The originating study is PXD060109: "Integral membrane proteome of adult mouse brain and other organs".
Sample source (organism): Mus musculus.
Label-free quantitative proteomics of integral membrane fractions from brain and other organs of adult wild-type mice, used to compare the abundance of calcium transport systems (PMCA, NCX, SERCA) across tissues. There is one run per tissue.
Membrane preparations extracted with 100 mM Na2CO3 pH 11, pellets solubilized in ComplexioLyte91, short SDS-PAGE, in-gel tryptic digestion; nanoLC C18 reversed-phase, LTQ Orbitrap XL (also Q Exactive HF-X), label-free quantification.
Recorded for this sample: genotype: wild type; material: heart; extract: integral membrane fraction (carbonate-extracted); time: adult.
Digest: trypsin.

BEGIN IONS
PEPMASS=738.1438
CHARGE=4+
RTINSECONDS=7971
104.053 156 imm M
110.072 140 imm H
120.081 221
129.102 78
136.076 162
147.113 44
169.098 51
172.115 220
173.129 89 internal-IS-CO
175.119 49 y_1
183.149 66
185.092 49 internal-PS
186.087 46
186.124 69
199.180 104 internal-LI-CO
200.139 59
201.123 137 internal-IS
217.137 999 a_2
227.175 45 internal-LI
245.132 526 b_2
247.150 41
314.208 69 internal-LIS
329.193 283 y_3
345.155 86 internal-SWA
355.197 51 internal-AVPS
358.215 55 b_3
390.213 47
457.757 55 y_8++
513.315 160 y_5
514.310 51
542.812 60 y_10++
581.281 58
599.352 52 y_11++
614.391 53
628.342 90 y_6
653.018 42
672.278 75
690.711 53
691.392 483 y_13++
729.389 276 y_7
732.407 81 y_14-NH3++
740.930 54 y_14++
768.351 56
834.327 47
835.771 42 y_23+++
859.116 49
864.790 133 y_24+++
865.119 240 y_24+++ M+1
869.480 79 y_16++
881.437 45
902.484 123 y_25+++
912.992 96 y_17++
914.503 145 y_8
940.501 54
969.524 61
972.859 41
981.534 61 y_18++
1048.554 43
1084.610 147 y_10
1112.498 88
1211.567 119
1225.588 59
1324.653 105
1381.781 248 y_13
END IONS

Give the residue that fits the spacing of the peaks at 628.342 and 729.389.
Subtraction gives 101.047, which matches the residue mass of threonine (T) (101.048).

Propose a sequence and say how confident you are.
MLISSEDVLHSWAVPSLGLK[Carbamidomethyl]TDAIPGR, 0.90

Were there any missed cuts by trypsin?
Zero.